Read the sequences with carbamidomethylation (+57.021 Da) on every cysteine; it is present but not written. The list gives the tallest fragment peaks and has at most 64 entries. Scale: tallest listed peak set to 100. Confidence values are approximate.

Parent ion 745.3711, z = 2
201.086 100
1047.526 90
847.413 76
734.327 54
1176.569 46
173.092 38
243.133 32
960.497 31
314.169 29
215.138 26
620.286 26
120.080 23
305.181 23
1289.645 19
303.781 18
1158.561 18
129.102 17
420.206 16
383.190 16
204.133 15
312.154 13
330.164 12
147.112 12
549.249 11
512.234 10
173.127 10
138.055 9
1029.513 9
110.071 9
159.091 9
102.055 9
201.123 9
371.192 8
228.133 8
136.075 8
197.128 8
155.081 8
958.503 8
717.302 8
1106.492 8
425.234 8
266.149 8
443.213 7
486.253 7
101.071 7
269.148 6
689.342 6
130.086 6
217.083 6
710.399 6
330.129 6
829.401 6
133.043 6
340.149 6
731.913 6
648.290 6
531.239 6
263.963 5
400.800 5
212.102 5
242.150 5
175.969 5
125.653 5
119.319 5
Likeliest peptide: AEIESLLNAEDTGK
How sure: 99%
Elemental formula: C62H104N16O26
Calculated mass: 1488.7308 Da
Matched intensity: 76%
Cleavages seen: 12 of 13
Source protein: Spectrin alpha chain, non-erythrocytic 1-like (LOC116308157, A0A6P8J9G7)
Interpreted peaks:
| m/z | ion |
|---|---|
| 201.086 | b2 |
| 1047.526 | y10 |
| 847.413 | y8 |
| 734.327 | y7 |
| 1176.569 | y11 |
| 173.092 | a2 |
| 243.133 | internal EI |
| 960.497 | y9 |
| 314.169 | b3 |
| 215.138 | internal EI-CO |
| 620.286 | y6 |
| 305.181 | y3 |
| 1289.645 | y12 |
| 1158.561 | y11-H2O |
| 129.102 | y1-H2O |
| 420.206 | y4 |
| 204.133 | y2 |
| 312.154 | internal IES-H2O |
| 330.164 | internal IES |
| 147.112 | y1 |
| 549.249 | y5 |
| 512.234 | b5-H2O |
| 173.127 | internal SL-CO |
| 1029.513 | y10-H2O |
| 102.055 | Imm-E |
| 201.123 | internal SL |
| 228.133 | internal LN |
| 717.302 | y7-NH3 |
| 443.213 | b4 |
| 130.086 | y1-NH3 |
| 217.083 | internal ES |
| 829.401 | y8-H2O |
| 531.239 | y5-H2O |

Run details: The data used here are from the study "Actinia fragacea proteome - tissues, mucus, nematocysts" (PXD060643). Taxonomy: Actinia fragacea. Experimental condition: extract: SDT buffer protein extract, trypsin digest. Digested with trypsin. Instrument: Q Exactive HF, HCD.